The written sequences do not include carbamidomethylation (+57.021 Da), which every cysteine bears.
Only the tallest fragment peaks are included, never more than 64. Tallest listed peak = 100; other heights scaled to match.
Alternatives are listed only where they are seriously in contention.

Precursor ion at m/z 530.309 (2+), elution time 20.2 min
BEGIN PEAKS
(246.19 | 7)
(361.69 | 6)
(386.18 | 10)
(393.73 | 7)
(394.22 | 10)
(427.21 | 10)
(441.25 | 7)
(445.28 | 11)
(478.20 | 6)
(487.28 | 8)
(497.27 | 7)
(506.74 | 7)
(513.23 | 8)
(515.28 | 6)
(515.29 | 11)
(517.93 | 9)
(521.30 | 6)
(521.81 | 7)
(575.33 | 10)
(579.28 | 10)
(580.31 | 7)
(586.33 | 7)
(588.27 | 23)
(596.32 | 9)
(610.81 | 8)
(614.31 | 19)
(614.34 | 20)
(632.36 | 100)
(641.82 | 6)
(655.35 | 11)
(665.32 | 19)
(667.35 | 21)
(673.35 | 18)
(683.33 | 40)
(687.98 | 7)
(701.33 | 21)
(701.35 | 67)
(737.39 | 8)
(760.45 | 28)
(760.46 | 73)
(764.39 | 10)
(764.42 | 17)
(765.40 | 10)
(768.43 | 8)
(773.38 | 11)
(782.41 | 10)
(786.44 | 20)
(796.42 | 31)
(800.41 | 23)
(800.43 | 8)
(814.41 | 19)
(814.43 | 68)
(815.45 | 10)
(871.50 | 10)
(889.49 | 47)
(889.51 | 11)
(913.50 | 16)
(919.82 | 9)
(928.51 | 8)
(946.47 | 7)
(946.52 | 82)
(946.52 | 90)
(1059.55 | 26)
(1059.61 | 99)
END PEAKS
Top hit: IGEKGESIVK
Estimated confidence: 99%
Also possible: n/a
Intensity explained: 52%
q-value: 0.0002
Organism: Chryseobacterium nematophagum
Stretches of unproven order: none
Assignments: 246.19 [y2] | 575.33 [y5] | 632.36 [y6] | 760.46 [y7] | 889.51 [y8] | 946.52 [y9] | 614.31 [b6] | 701.35 [b7] | 814.43 [b8] | 913.50 [b9] | 614.34 [y6-H2O] | 871.50 [y8-H2O] | 928.51 [y9-H2O] | 683.33 [b7-H2O] | 796.42 [b8-H2O] | 786.44 [a8] | 521.30 [precursor-H2O(2+)] | 1059.61 [precursor] | 521.81 [precursor-H2O(2+)+i]

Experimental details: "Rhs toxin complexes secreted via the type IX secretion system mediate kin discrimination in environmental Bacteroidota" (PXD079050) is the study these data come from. The analysed material came from Chryseobacterium nematophagum. Experimental condition: material: culture supernatant (secreted proteins); time: overnight culture; extract: TCA precipitation. Proteins were subjected to digestion with trypsin. The mass spectrometer used for acquisition was timsTOF HT.